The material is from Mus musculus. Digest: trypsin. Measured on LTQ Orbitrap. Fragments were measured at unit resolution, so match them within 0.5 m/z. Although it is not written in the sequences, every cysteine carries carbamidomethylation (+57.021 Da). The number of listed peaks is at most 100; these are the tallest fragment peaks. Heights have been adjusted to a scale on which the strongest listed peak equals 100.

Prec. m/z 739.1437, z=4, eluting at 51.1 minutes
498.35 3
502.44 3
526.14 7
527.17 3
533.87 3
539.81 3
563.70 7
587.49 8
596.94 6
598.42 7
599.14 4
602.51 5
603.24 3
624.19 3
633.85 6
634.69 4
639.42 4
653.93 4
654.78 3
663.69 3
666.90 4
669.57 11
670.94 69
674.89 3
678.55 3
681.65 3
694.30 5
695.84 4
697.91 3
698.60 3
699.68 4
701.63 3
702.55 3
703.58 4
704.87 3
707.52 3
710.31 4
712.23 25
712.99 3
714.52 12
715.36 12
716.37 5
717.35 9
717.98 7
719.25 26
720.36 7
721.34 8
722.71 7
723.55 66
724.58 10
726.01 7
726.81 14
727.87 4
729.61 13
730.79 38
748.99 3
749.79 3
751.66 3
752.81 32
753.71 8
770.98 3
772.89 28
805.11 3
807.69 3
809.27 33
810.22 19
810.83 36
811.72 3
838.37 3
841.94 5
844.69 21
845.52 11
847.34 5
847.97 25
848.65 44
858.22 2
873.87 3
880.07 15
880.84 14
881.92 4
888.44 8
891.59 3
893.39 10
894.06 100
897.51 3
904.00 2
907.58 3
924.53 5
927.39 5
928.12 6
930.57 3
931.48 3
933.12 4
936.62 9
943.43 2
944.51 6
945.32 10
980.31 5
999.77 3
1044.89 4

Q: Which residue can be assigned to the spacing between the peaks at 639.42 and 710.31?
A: The step is 70.89; alanine (A) has residue mass 71.04 and matches it.

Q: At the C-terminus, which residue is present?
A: Arginine (R)

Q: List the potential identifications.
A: M[Oxidation]QHLIAREAEAAIYHLQLFEELRR
Assignment confidence: high

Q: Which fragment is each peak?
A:
y10²⁺ 670.94
y12²⁺ 809.27
y13²⁺ 844.69
y14²⁺ 880.07
y21³⁺ 847.97
b5 639.42
b6 710.31
b12²⁺ 669.57

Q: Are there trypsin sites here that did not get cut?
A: The peptide has 2, after R7 and R23.

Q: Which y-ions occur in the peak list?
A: y10, y12, y13, y14 and y21.